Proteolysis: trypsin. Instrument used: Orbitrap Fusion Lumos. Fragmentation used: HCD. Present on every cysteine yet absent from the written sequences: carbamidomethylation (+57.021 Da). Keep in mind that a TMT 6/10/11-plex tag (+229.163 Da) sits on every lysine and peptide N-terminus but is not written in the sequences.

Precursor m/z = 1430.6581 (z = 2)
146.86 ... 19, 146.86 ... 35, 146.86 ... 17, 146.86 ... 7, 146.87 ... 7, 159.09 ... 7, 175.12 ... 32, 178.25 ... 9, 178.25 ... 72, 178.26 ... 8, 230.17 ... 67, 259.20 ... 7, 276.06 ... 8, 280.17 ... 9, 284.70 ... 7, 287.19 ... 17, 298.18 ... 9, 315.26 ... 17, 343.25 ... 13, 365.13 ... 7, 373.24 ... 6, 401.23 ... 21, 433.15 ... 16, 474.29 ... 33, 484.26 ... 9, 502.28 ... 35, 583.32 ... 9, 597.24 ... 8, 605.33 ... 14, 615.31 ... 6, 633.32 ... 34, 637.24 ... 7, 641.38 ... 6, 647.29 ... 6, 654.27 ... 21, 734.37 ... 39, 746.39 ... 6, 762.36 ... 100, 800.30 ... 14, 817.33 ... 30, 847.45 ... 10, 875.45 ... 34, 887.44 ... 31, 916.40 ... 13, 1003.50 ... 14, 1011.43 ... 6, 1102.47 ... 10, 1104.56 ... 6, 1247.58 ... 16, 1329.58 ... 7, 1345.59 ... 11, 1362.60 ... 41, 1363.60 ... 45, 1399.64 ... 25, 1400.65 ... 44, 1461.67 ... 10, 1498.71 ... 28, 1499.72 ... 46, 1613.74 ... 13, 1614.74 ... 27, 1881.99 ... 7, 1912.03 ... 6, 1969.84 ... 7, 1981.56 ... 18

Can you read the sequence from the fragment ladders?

The precursor's neutral mass is 2859.302 Da, given m/z 1430.6581 and charge 2+.

y ladder from the C-terminus, baseline water + proton = 19.018:
y1 175.12: +156.10 = R
y? 597.24: +422.12 = a gap, not read here
y? 654.27: +57.03 = G
y? 817.33: +163.06 = Y
y? 916.40: +99.07 = V
y? 1102.47: +186.07 = W
y? 1399.64: +297.17 = a gap, not read here
y? 1498.71: +99.07 = V
y? 1613.74: +115.03 = D
The last y ion falls 1246.57 short of MH+, which corresponds to a gap, not read here

For the b series, read from the N-terminus and start from a proton (1.007):
b1 287.19: +286.18 = G with the terminal +229.16
b2 401.23: +114.04 = N
b3 502.28: +101.05 = T
b4 633.32: +131.04 = M
b5 762.36: +129.04 = E
b6 875.45: +113.09 = L/I
b7 1003.50: +128.05 = Q
b9 1247.58: +244.08 = a gap that could be D + E, or M(+15.99) + P
b10 1362.60: +115.02 = D
b11 1461.67: +99.07 = V

So far the sequence reads GNTMELQ<244.08>DV<297.17>WVYG<422.12>R, with masses in place of the unread parts. L = Leu or Ile.

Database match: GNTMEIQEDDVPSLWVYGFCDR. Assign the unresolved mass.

244.08 = ED (calculated 244.070)
297.17 = PSL (calculated 297.169)
422.12 = FC(cam)D (calculated 422.126)
Peptide mass: 2859.305 Da (calculated).

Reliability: 0.99
Peak labels:
m/z 159.09: imm(W)
m/z 175.12: y1
m/z 230.17: intact tag
m/z 259.20: a1
m/z 276.06: int(CD)
m/z 280.17: int(PSL-H2O)
m/z 287.19: b1
m/z 298.18: int(PSL)
m/z 365.13: int(GFC)
m/z 373.24: a2
m/z 401.23: b2
m/z 433.15: y3-NH3
m/z 474.29: a3
m/z 484.26: int(PSLW)
m/z 502.28: b3
m/z 583.32: int(PSLWV)
m/z 597.24: y4
m/z 605.33: a4
m/z 615.31: b4-H2O
m/z 633.32: b4
m/z 637.24: y5-NH3
m/z 654.27: y5
m/z 734.37: a5
m/z 746.39: int(PSLWVY)
m/z 762.36: b5
m/z 800.30: y6-NH3
m/z 817.33: y6
m/z 847.45: a6
m/z 875.45: b6
m/z 916.40: y7
m/z 1003.50: b7
m/z 1102.47: y8
m/z 1247.58: b9
m/z 1345.59: b10-NH3
m/z 1362.60: b10
m/z 1363.60: b10 isotope
m/z 1399.64: y11
m/z 1461.67: b11
m/z 1498.71: y12
m/z 1499.72: y12 isotope
m/z 1613.74: y13